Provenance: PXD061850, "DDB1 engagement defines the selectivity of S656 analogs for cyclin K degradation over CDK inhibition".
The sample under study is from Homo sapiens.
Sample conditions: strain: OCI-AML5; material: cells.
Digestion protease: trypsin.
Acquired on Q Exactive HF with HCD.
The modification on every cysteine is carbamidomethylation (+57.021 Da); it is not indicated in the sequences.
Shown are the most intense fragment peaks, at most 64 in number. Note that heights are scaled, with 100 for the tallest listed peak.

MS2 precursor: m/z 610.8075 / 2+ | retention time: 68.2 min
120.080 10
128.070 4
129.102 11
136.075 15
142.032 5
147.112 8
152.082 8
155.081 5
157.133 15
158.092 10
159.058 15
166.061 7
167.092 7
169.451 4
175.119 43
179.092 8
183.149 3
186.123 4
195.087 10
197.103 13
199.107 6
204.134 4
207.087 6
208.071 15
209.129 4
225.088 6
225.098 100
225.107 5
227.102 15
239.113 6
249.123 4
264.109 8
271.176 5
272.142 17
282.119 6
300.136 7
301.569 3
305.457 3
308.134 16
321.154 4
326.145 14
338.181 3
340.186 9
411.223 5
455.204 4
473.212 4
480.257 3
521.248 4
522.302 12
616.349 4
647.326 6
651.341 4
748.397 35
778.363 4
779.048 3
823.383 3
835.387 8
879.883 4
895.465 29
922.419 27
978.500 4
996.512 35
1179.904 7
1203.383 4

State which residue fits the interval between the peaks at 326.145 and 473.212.
The gap comes to 147.067. The residue that fits is phenylalanine (F), residue mass 147.068.

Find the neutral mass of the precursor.
(m/z − 1.00728) × 2 = 1219.600 Da.

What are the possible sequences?
SHTFPELAYR
Certainty: confident

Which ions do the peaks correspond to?
175.119  y1
338.181  y2
522.302  y4
651.341  y5
748.397  y6
895.465  y7
996.512  y8
225.098  b2
326.145  b3
473.212  b4
158.092  y1-NH3
321.154  y2-NH3
978.500  y8-H2O
207.087  b2-H2O
308.134  b3-H2O
455.204  b4-H2O
197.103  a2
199.107  internal-PE-CO
227.102  internal-PE
239.113  internal-HT
249.123  internal-TF
340.186  internal-PEL
411.223  internal-PELA
120.080  imm(F)
136.075  imm(Y)